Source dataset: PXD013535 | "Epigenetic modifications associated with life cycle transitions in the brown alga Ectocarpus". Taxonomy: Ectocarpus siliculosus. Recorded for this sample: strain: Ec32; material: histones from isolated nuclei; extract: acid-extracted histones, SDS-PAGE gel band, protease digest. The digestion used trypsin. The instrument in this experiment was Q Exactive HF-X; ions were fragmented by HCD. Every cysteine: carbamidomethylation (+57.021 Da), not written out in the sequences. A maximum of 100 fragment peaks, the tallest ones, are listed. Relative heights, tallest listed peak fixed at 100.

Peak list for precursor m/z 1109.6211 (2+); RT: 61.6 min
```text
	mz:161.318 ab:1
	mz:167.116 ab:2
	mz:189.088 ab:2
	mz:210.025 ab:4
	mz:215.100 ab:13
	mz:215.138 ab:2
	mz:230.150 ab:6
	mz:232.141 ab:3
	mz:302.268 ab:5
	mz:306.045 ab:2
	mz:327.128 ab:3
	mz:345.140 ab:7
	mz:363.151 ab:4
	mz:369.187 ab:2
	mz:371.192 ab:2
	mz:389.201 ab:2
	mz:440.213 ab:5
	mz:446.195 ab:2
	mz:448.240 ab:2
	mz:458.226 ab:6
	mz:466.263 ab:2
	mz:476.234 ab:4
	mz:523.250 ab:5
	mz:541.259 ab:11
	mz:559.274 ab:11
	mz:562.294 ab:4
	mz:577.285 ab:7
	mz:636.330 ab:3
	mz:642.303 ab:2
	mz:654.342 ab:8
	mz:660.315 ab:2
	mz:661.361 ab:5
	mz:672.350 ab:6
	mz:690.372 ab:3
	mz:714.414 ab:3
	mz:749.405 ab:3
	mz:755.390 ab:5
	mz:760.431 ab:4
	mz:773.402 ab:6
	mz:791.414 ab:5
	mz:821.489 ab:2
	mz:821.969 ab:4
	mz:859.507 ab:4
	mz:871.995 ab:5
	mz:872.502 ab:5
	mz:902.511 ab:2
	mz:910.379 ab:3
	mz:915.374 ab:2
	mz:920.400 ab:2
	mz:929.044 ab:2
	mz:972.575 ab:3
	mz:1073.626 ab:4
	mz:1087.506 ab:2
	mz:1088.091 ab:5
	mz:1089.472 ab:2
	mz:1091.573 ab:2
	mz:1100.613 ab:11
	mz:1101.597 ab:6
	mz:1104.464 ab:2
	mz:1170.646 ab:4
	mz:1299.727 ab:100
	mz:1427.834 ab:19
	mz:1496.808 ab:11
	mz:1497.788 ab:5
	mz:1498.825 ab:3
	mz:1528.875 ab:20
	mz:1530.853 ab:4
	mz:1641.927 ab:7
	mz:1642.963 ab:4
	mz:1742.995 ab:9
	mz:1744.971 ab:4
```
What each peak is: 189.09: b2, 215.14: int(IT), 230.15: int(TK), 232.14: y2, 345.14: b4-H2O, 363.15: b4, 389.20: int(TSSI), 448.24: a5, 458.23: b5-H2O, 476.23: b5, 559.27: b6-H2O, 562.29: y6, 577.29: b6, 661.36: y7, 672.35: b7-H2O, 690.37: b7, 714.41: y14^2+, 760.43: y8, 773.40: b8-H2O, 791.41: b8, 821.49: y16^2+, 859.51: y9, 872.00: y17^2+, 872.50: y17^2+ isotope, 972.58: y10, 1073.63: y11, 1100.61: precursor-H2O^2+, 1299.73: y13, 1427.83: y14, 1528.88: y15, 1641.93: y16, 1743.00: y17
Proposed peptide: STSSITLTKPETIVVVTGATGR
Match confidence: 99%
PTMs: none
Chemical formula: C95H168N26O34
Precursor error: +2.7 ppm
Intensity explained: 65%
Cleavages seen: 14 of 21
Source protein: NAD(P)-binding domain-containing protein (Esi_0120_0054, D7FIH3)
Location: 571-592
Cleavage: one end was not made by the enzyme